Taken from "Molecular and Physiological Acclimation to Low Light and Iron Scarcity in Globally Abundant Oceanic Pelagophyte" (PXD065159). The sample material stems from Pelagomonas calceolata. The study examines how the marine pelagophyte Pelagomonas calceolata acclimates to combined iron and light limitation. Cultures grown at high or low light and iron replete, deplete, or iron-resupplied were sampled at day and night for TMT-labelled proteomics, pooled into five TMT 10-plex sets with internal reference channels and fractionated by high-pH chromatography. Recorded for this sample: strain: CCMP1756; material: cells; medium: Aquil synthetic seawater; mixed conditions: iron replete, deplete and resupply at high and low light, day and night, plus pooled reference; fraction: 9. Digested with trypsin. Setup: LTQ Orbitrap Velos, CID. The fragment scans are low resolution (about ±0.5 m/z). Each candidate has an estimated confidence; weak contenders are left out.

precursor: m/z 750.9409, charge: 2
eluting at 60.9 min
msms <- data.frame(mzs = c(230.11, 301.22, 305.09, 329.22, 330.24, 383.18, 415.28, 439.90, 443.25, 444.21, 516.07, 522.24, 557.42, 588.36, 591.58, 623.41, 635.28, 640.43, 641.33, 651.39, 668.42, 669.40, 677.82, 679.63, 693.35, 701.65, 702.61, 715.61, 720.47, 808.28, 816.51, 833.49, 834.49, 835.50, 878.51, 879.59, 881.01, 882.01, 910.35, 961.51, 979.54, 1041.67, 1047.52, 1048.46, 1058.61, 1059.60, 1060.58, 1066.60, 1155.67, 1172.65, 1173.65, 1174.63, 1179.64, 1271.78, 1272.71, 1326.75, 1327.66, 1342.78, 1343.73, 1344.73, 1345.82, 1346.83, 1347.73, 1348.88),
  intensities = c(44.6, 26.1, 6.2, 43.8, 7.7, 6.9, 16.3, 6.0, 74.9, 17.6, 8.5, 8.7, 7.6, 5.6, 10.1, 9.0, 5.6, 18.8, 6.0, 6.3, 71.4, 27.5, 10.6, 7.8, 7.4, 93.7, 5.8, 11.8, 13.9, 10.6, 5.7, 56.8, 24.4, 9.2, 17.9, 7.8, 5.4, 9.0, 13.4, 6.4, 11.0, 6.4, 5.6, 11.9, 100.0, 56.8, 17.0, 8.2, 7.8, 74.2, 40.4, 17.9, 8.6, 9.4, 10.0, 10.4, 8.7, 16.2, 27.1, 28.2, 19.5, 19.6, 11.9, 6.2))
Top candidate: (+229.16)-VNPQPLTSLFR
P(correct): 0.99
Other contenders: nothing close
PTMs: a TMT 6/10/11-plex tag on the N-terminus | Calculated mass: 1499.8663 Da | Share of listed intensity explained: 60% | Backbone bonds with an ion: 8 of 10 | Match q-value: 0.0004 | Source protein: Uncharacterized protein (PECAL_1P27560, A0A8J2SCX6) | Protein positions: 358-368 | Taxon: Pelagomonas calceolata | Observed mass: 1499.867 Da | Order not fixed by the main ion series: P3-Q4, P5-L6
Annotated peaks: [(623.41, "y5"), (833.49, "y7 +PL"), (1058.61, "y9 +PQ"), (1172.65, "y10 +N"), (329.22, "b1 +(+229.16)-V"), (443.25, "b2 +N"), (668.42, "b4 +PQ"), (878.51, "b6 +PL"), (979.54, "b7 +T"), (1066.60, "b8 +S"), (1179.64, "b9 +L"), (1326.75, "b10 +F"), (305.09, "y2-NH3"), (816.51, "y7-NH3"), (1041.67, "y9-NH3"), (1155.67, "y10-NH3"), (651.39, "b4-NH3"), (301.22, "a1"), (415.28, "a2"), (640.43, "a4"), (522.24, "y4 or b3-H2O"), (444.21, "b2 isotope"), (669.40, "b4 isotope"), (834.49, "y7 isotope"), (879.59, "b6 isotope"), (1059.60, "y9 isotope"), (1173.65, "y10 isotope"), (1327.66, "b10 isotope")]